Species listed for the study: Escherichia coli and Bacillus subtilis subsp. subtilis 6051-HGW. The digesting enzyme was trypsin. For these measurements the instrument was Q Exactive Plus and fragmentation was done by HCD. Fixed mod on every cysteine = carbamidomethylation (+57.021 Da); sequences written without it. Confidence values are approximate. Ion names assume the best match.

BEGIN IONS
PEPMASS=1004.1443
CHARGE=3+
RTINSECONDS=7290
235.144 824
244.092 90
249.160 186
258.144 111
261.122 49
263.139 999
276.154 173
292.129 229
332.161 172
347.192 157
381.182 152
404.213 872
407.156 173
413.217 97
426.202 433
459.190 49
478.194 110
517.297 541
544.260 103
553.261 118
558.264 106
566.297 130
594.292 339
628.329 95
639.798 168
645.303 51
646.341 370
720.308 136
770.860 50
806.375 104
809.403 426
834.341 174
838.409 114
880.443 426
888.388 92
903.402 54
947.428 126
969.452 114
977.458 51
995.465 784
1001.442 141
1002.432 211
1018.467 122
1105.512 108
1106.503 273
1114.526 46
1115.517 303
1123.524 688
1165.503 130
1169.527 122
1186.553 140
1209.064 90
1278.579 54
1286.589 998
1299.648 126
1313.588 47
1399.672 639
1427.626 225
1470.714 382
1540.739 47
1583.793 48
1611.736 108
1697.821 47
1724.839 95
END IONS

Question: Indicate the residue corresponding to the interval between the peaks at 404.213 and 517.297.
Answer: A residue mass of 113.084, that of leucine or isoleucine (L/I), matches the observed gap of 113.084.

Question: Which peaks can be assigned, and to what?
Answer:
276.154: y2
347.192: y3
404.213: y4
517.297: y5
646.341: y6
809.403: y7
880.443: y8
995.465: y9
1123.524: y10
1286.589: y11
1399.672: y12
1470.714: y13
1583.793: y14
1697.821: y15
1209.064: y21++
263.139: b2
426.202: b3
594.292: b5
838.409: b7
969.452: b8
1313.588: b11
1427.626: b12
1611.736: b14
1724.839: b15
258.144: y2-H2O
628.329: y6-H2O
977.458: y9-H2O
1105.512: y10-H2O
1106.503: y10-NH3
553.261: y10-H2O++
235.144: a2
566.297: a5
244.092: internal-NE
261.122: internal-YP
292.129: internal-YQ
332.161: internal-YPA
407.156: internal-YQD
413.217: internal-PAPF
478.194: internal-YQDA
544.260: internal-PAPFM
645.303: internal-PAPFMT

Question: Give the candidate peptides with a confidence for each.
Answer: VYYPAPFMTNENLALYQDAYEIGAEK (confidence 0.99)

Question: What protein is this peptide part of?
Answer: Ribonucleoside-diphosphate reductase 2 subunit alpha (nrdE, P39452, Escherichia coli), residues 620 to 645.